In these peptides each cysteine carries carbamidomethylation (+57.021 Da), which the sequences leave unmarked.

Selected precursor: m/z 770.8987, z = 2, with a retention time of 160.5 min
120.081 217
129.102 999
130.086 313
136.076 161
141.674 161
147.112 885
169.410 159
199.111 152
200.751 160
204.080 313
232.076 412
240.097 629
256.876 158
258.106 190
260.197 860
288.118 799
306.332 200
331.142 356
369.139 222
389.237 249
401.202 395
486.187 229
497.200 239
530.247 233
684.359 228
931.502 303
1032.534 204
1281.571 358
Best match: [-17.0265]-QQEQLGEKDLELK, 0.99
Mods: cyclisation to pyroglutamate on the N-terminus
Formula: C66H109N17O25
Precursor mass error: +3.1 ppm
Explained intensity: 54%
Backbone bonds with an ion: 7 of 12
Protein: Calponin-homology (CH) domain-containing protein (TRIADDRAFT_58054, B3S2K1)
Protein positions: 538-550
Measured neutral mass: 1539.783 Da
Order not shown by the fragments: Q1-Q2, G6-L10
Fragment annotation:
147.112	y1
260.197	y2
389.237	y3
931.502	y8
240.097	b2
369.139	b3
497.200	b4
1281.571	b11
129.102	y1-H2O
130.086	y1-NH3
258.106	internal QE

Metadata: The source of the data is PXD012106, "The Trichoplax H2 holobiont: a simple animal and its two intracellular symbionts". Sample organism: Trichoplax sp. H2. The sample: material: whole animals. Digestion enzyme: trypsin. Spectra were recorded on Q Exactive using HCD fragmentation.